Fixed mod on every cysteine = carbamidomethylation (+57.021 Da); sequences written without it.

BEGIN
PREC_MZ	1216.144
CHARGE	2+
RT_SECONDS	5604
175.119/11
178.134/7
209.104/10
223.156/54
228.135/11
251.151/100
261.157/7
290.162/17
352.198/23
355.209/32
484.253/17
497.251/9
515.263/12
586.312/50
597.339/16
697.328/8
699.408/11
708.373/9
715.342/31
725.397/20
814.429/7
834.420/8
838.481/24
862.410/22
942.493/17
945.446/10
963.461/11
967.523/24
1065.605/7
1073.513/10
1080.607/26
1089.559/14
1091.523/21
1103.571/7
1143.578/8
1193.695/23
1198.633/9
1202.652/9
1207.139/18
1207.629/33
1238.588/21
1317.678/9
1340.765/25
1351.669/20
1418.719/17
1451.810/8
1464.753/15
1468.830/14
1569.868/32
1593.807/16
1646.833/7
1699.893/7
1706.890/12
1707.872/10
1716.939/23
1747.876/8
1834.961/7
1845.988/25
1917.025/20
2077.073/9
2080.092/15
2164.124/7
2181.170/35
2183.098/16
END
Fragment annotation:
ion	m/z
y3	355.209
y4	484.253
y5	597.339
y6	725.397
y7	838.481
y8	967.523
y9	1080.607
y10	1193.695
y11	1340.765
y12	1468.830
y13	1569.868
y14	1716.939
y15	1845.988
y16	1917.025
y17	2080.092
b2	251.151
b3	352.198
b4	515.263
b6	715.342
b7	862.410
b8	963.461
b9	1091.523
b10	1238.588
b11	1351.669
b12	1464.753
b13	1593.807
b14	1706.890
b15	1834.961
b17	2077.073
y6-NH3	708.373
y12-NH3	1451.810
y14-NH3	1699.893
y18-NH3	2164.124
b4-H2O	497.251
b6-H2O	697.328
b8-H2O	945.446
b9-H2O	1073.513
a2	223.156
a7	834.420
prec-H2O++	1207.139
prec-NH3++	1207.629
internal-HA	209.104
Peptide candidates:
1) HLTYAEFTQFLLEIQLEHAK	almost certain
Formula: C114H171N27O32
Share of listed intensity explained: 74%
Bonds covered: 16 of 19
Organism: Homo sapiens
Residues the ladder does not order: H1-L2, H18-K20

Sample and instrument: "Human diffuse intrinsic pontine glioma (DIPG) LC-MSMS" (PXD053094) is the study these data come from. The sample was taken from Homo sapiens. Sample conditions: material: anti-Flag immunoprecipitate from whole-cell lysate; extract: Flag affinity pull-down, SDS-PAGE gel bands. Protein cleavage by trypsin. Run on Q Exactive HF, fragmented with HCD.